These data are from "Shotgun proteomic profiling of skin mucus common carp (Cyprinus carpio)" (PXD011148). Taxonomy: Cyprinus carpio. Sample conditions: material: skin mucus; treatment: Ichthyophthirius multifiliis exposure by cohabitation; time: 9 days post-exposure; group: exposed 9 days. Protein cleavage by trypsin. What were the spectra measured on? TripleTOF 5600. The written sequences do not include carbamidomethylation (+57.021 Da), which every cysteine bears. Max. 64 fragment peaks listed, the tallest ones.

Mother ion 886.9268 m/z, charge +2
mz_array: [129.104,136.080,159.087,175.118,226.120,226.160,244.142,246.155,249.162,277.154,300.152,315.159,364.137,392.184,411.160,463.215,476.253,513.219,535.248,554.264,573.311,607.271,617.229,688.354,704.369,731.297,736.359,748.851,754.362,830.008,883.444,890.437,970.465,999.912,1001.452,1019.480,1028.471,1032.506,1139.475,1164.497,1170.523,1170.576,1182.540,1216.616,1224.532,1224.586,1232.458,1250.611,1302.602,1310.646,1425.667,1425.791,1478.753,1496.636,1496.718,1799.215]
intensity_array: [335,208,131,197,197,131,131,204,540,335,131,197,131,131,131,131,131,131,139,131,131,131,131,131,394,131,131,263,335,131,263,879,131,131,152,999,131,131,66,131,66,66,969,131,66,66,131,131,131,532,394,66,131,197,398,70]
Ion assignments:
175.118	y1
246.155	y2
476.253	y4
704.369	y6
890.437	y7
1019.480	y8
1182.540	y9
1310.646	y10
1425.667	y11
1496.718	y12
748.851	y12²⁺
277.154	b2
463.215	b4
535.248	b8²⁺
1001.452	y8-H2O
573.311	b5-H2O
736.359	b6-H2O
249.162	a2
Peptide: YLADKYEWEVTEAR (prob. 99%)
PTMs: none | Calculated mass: 1771.8417 Da | Precursor mass error: -1.5 ppm | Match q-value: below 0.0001 | Measured neutral mass: 1771.839 Da